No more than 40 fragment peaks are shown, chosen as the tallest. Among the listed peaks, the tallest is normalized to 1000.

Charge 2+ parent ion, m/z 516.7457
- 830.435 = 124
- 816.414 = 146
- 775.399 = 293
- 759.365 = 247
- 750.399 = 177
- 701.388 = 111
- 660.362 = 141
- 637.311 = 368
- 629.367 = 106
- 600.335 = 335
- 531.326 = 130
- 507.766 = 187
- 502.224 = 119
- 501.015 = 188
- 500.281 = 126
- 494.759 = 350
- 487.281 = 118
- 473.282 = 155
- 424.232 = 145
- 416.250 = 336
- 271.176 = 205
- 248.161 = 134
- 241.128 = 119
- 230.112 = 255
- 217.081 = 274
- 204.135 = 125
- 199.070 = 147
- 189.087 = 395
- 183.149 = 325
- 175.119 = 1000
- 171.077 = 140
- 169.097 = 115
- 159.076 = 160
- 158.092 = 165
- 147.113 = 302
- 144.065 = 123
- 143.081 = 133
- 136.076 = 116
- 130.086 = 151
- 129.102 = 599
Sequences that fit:
1. DTDTPVAEGK - 99%
Molecular formula: C42H69N11O19
Precursor mass error: -0.3 ppm
Bond coverage: 5 of 9
Residues the ladder does not order: D1-T2, P5-E8
Peak identities:
129.10 y1-H2O
189.09 a2
600.34 y6
147.11 y1
217.08 b2
130.09 y1-NH3
199.07 b2-H2O
816.41 y8
204.14 y2
701.39 y7
Probable second peptide in the scan: TRDEISGVR (2+, m/z 516.78): y1 175.12, b4 502.22, y5 531.33, b7 759.37, y7 775.40

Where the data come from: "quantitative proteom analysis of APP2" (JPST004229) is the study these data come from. The analysed material came from Arabidopsis thaliana. Protein cleavage by trypsin. These are HCD spectra acquired on Orbitrap Exploris 480.